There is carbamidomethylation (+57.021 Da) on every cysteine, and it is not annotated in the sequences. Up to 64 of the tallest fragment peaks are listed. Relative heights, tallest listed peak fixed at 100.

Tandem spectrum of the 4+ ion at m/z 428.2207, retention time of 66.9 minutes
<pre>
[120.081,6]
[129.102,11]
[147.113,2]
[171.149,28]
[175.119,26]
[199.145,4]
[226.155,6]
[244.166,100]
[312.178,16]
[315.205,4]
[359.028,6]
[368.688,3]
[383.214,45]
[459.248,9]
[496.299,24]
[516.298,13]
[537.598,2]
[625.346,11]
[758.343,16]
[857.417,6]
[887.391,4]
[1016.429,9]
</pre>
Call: VVNVRDASDEEIAHR (prob. 99%)
Molecular formula: C70H116N24O26
Theoretical neutral mass: 1708.8493 Da
Mass error: +2.6 ppm
Matched intensity: 46%
Cleavages seen: 7 of 14
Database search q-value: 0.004
Organism: Pseudomonas putida
Fragment matches:
m/z 171.149: a2
m/z 175.119: y1
m/z 199.145: b2
m/z 312.178: y2
m/z 368.688: y6-18^2+
m/z 383.214: y3
m/z 496.299: y4
m/z 537.598: y14^3+
m/z 625.346: y5

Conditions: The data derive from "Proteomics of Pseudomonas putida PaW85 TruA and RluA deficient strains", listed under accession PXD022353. The origin of the sample is Pseudomonas putida KT2440. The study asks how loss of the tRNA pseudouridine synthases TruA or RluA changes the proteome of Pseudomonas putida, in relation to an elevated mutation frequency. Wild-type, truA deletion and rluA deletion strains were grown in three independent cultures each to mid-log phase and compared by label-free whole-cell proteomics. Conditions of this sample: strain: PaW85 (KT2440 isogenic); material: whole cells; genotype: truA deletion; medium: M9 glucose + casamino acids; time: mid-log phase. Enzyme: trypsin. The instrument used was LTQ Orbitrap XL.